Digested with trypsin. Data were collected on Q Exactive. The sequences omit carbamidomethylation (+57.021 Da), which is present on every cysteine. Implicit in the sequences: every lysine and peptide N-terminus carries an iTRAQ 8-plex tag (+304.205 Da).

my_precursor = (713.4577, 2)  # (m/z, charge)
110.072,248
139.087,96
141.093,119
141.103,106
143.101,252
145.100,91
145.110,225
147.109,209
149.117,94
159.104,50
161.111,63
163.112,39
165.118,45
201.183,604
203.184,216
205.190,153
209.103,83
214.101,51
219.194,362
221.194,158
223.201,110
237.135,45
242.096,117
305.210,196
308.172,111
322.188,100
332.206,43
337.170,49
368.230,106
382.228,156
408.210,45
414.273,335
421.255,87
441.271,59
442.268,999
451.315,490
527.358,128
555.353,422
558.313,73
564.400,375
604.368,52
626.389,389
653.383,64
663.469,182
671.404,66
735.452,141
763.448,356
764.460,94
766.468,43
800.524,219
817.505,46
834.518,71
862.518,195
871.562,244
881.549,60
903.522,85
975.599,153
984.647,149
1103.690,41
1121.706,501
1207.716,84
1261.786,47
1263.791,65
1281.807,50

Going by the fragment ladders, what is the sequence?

Precursor m/z 713.4577 at 2+ works out to 1424.901 Da neutral mass.

y series read C-terminus first; origin at water plus a proton (19.018):
y1 451.315: +432.297 = K(+304.21)
y2 564.400: +113.085 = L/I
y3 663.469: +99.069 = V
y4 800.524: +137.055 = H
y5 871.562: +71.038 = A
y6 984.647: +113.085 = L/I
Gap from the last y ion to MH+: 441.26 = H with the terminal +304.21

Start at 1.007 (a proton) and follow the b series from the N-terminus:
b1 442.268: +441.261 = H with the terminal +304.21
b2 555.353: +113.085 = L/I
b3 626.389: +71.036 = A
b4 763.448: +137.059 = H
b5 862.518: +99.070 = V
b6 975.599: +113.081 = L/I
Mass difference, last b ion to MH+ minus H2O: 432.30 = K(+304.21)

The peptide that matches is HIAHVIK, with a calculated mass of 1424.908 Da. The steps do not tell L from I, so the letters chosen there are not shown by the ladders.

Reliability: 98%
Peak assignments:
110.072,imm. H
209.103,int. AH
237.135,int. HV
305.210,whole tag
308.172,int. AHV
322.188,int. IAH
382.228,b4^2+
414.273,a1
421.255,int. IAHV
442.268,b1
451.315,y1
527.358,a2
555.353,b2
564.400,y2
626.389,b3
663.469,y3
735.452,a4
763.448,b4
800.524,y4
834.518,a5
862.518,b5
871.562,y5
975.599,b6
984.647,y6